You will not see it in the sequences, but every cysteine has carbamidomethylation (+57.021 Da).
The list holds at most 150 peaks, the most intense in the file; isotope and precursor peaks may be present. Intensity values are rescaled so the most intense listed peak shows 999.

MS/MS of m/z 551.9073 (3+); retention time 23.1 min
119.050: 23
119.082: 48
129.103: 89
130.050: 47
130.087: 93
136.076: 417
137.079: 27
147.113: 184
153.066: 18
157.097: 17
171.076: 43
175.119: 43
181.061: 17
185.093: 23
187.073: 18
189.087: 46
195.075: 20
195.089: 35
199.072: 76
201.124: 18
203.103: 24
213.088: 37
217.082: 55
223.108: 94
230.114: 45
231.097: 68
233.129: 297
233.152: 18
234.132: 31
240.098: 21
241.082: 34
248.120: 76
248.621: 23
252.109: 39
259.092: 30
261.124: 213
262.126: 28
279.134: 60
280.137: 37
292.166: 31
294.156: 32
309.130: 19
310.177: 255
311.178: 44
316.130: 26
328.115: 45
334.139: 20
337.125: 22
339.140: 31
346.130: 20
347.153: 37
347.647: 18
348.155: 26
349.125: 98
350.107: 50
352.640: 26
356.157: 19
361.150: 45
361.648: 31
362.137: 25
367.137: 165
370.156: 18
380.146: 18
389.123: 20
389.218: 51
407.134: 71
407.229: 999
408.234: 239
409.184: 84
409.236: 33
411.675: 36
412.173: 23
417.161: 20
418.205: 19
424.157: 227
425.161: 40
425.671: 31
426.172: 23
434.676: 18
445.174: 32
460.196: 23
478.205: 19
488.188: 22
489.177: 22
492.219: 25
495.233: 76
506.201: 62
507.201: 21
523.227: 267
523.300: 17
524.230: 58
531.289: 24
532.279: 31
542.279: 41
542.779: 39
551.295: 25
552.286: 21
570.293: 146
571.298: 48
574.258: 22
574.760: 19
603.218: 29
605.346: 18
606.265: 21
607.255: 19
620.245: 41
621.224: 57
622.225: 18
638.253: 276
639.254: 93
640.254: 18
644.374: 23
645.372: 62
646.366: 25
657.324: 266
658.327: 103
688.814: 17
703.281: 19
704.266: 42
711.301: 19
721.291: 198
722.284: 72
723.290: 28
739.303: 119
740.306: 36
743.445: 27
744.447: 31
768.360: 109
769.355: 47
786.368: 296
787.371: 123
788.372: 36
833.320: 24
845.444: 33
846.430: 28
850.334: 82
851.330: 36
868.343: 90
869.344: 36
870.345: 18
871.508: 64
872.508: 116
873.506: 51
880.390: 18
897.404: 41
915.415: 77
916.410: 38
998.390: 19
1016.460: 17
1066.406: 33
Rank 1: DNHGVDTEESYPYK (0.99)
PTMs: none
Chemical formula: C71H100N18O28
Precursor error: +2.8 ppm
Backbone bonds with an ion: 11 of 13
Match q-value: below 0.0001
Residues the ladder does not order: D1-H3
Labelled peaks:
129.103 → y1-H2O
130.087 → y1-NH3
136.076 → immonium Y
137.079 → immonium Y isotope
147.113 → y1
157.097 → int. GV
189.087 → int. DT-CO
195.089 → int. HG
199.072 → int. DT-H2O
203.103 → int. TE-CO
213.088 → int. TE-H2O
217.082 → int. DT
231.097 → int. TE
233.129 → int. YP-CO
234.132 → int. YP-CO isotope
241.082 → int. EE-H2O
252.109 → int. NH
259.092 → int. EE
261.124 → int. YP
262.126 → int. YP isotope
292.166 → y2-H2O
294.156 → int. HGV
309.130 → int. NHG
310.177 → y2
311.178 → y2 isotope
339.140 → a3
348.155 → int. SYP
349.125 → b3-H2O
350.107 → b3-NH3
361.150 → b7-H2O 2+
362.137 → int. ESY-H2O
367.137 → b3
370.156 → b7 2+
380.146 → int. ESY
389.218 → y3-H2O
407.134 → b4-NH3
407.229 → y3
408.234 → y3 isotope
409.184 → int. HGVD
409.236 → y3 2nd isotope
424.157 → b4
425.161 → b4 isotope
425.671 → b8-H2O 2+
426.172 → b8-H2O 2+ isotope
434.676 → b8 2+
495.233 → a5
506.201 → b5-NH3
507.201 → b5-NH3 isotope
523.227 → b5
524.230 → b5 isotope
552.286 → y4-H2O
570.293 → y4
571.298 → y4 isotope
620.245 → b6-H2O
621.224 → b6-NH3
622.225 → b6-NH3 isotope
638.253 → b6
639.254 → b6 isotope
640.254 → b6 2nd isotope
657.324 → y5
658.327 → y5 isotope
721.291 → b7-H2O
739.303 → b7
740.306 → b7 isotope
768.360 → y6-H2O
786.368 → y6
787.371 → y6 isotope
788.372 → y6 2nd isotope
850.334 → b8-H2O
851.330 → b8-H2O isotope
868.343 → b8
869.344 → b8 isotope
870.345 → b8 2nd isotope
897.404 → y7-H2O
915.415 → y7
1016.460 → y8
1066.406 → b10-H2O
Likely interfering peptide: TQGAVLIGGER/2 at m/z 550.81, with y1 175.119, b2 230.114, y4 418.205, y5 531.289, y6 644.374, y7 743.445

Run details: The proteins underwent trypsin digestion. How were the ions fragmented? By HCD.